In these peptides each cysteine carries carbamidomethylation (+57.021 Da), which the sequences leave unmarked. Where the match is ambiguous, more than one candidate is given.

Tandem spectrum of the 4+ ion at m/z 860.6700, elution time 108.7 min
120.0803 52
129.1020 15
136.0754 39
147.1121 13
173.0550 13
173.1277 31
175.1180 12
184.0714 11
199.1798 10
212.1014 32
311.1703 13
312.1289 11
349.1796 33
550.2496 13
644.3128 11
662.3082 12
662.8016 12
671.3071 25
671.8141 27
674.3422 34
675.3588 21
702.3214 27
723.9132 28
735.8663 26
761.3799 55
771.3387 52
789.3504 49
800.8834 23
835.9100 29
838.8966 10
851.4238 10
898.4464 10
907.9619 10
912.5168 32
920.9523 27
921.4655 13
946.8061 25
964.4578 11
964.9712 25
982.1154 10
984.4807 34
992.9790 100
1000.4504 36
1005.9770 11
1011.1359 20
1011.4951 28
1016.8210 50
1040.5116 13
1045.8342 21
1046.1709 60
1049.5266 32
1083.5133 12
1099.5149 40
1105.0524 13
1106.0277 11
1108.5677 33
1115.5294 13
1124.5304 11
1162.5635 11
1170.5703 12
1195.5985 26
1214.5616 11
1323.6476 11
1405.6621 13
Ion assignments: 175.1180 [y1] | 349.1796 [y3] | 674.3422 [y6] | 761.3799 [y7] | 898.4464 [y8] | 1108.5677 [y10] | 1195.5985 [y11] | 1323.6476 [y12] | 735.8663 [y13^2+] | 835.9100 [y15^2+] | 920.9523 [y17^2+] | 964.4578 [y18^2+] | 992.9790 [y19^2+] | 1049.5266 [y20^2+] | 1170.5703 [y22^2+] | 312.1289 [b3] | 789.3504 [b8] | 1000.4504 [b10] | 1099.5149 [b11] | 550.2496 [b11^2+] | 671.3071 [b13^2+] | 1214.5616 [b24^2+] | 984.4807 [y19-NH3^2+] | 1040.5116 [y20-H2O^2+] | 1105.0524 [y21-NH3^2+] | 771.3387 [b8-H2O] | 662.3082 [b13-H2O^2+] | 662.8016 [b13-NH3^2+] | 212.1014 [internal-PN] | 311.1703 [internal-PNV] | 120.0803 [immonium F] | 136.0754 [immonium Y] | 671.8141 [b13^2+ isotope]
Putative peptide: SSHYGGSLPNVNQIGSGLAEFQSPLHSPLDSSR with an M+1 precursor, high
PTMs: none; Chemical formula: C148H228N44O51; Bonds covered: 19 of 32; Protein: CREB-regulated transcription coactivator 2 (CRTC2, Q53ET0); Position in protein: 64-96; Taxon: Homo sapiens; Residues the ladder does not order: S1-H3, Y4-L8, P9-N10, N12-Q13, G17-L18, A19-E20, P28-D30

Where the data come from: Biological source: Homo sapiens. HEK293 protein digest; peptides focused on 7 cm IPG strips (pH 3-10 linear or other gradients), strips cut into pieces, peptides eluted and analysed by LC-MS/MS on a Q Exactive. Recorded for this sample: run type: fraction series; strain: HEK293; material: cells; dose: 1 mg peptide; fraction: 03. The protease here was trypsin. These are HCD spectra.